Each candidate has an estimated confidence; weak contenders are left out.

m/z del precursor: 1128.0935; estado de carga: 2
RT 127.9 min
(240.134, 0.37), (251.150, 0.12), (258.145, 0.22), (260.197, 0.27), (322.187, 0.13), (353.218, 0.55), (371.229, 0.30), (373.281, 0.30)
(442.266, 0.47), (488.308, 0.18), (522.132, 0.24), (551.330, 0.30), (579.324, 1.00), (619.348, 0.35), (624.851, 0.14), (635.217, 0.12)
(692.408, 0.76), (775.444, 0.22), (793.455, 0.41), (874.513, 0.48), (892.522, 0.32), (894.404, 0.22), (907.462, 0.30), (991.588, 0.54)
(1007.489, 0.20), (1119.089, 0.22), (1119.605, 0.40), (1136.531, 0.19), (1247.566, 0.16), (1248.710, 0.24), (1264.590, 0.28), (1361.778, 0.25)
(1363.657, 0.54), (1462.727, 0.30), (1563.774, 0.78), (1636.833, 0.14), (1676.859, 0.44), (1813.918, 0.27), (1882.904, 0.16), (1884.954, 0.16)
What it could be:
  (cam)-VTLAHLTVVQELC(cam)DMDLLK | 0.75
  another sequence or form | 0.25
Neutral mass: 2254.172 Da
Explained peaks: b2-H2O+ (240.134), int HL (251.150), b2+ (258.145), y2+ (260.197), int LAH (322.187), b3-H2O+ (353.218), b3+ (371.229), y3+ (373.281), b4+ (442.266), y4+ (488.308), int C(cam)DMD (522.132), b10-H2O++ (551.330), b5+ (579.324), y5+ (619.348), b11++ (624.851), b6+ (692.408), b7-H2O+ (775.444), b7+ (793.455), b8-H2O+ (874.513), b8+ (892.522), y7+ (894.404), y15++ (907.462), b9+ (991.588), y8+ (1007.489), precursor-H2O++ (1119.089), y9+ (1136.531), y10-NH3+ (1247.566), y10+ (1264.590), b12+ (1361.778), y11+ (1363.657), y12+ (1462.727), y13+ (1563.774), b14+ (1636.833), y14+ (1676.859), y15+ (1813.918), b16+ (1882.904), y16+ (1884.954)

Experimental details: This one is from Nematostella vectensis. Proteolysis was carried out with trypsin. Measured on Q Exactive (HCD).